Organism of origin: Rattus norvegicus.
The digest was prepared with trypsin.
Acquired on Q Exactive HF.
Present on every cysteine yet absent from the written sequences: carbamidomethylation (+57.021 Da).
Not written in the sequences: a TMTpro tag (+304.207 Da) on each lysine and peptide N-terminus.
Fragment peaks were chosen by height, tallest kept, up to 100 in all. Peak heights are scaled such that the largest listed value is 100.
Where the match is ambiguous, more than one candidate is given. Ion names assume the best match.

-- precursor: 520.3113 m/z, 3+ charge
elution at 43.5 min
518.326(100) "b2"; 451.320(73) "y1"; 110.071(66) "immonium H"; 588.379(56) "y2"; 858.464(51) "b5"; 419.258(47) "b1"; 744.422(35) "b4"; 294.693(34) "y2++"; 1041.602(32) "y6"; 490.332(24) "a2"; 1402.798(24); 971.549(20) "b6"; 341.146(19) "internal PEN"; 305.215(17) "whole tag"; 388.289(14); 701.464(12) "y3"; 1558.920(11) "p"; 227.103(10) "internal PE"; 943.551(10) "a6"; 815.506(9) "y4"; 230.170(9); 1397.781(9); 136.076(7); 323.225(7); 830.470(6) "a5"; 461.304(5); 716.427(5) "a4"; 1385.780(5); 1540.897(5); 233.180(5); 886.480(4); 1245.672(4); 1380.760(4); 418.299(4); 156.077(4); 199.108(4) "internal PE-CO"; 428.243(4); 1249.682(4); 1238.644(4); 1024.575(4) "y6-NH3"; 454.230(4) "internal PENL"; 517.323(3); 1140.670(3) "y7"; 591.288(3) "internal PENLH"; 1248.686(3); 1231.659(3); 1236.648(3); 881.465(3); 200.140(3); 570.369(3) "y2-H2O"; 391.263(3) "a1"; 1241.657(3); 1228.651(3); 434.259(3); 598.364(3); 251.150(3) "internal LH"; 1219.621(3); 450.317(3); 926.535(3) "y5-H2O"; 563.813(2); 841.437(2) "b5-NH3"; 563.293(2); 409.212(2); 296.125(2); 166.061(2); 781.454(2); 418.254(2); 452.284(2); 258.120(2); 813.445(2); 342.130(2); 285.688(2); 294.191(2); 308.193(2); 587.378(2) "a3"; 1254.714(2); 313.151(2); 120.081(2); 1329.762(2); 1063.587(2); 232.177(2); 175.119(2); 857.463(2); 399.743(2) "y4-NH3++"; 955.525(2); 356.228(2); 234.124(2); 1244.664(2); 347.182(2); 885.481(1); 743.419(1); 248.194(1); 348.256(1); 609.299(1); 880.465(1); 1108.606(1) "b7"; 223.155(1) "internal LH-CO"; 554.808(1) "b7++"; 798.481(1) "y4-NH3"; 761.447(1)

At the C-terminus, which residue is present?
K, lysine.

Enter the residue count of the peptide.
Length: 8 residues.

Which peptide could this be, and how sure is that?
NVPENLHK
How sure: 99%
Alternatives: none close